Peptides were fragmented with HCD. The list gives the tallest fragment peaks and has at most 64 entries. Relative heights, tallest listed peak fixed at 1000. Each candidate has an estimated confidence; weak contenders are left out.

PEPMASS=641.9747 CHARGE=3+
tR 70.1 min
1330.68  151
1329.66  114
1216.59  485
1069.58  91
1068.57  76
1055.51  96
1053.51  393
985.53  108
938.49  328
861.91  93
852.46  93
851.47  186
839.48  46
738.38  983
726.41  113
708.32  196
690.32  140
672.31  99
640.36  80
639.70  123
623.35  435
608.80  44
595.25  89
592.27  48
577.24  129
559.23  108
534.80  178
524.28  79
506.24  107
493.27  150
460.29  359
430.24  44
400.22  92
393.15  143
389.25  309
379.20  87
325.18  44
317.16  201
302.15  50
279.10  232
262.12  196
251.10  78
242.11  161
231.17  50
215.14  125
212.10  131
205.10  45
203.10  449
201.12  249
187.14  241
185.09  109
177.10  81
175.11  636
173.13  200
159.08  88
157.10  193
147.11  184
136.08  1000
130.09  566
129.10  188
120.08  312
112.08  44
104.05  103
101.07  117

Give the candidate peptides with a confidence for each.
TTGFGMIYDSLDYAKKN 0.99

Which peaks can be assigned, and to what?
104.05	Imm-M
120.08	Imm-F
136.08	Imm-Y
159.08	int. TG
173.13	int. SL-CO
175.11	a2
177.10	int. GF-CO
185.09	b2-H2O
201.12	int. SL
203.10	b2
205.10	int. GF
242.11	b3-H2O
251.10	int. YD-CO
262.12	int. GFG
279.10	int. YD
302.15	int. GMI
389.25	y3
460.29	y4
577.24	b6-H2O
595.25	b6
608.80	y10(2+)
623.35	y5
690.32	b7-H2O
738.38	y6
851.47	y7
938.49	y8
1053.51	y9
1216.59	y10
1329.66	y11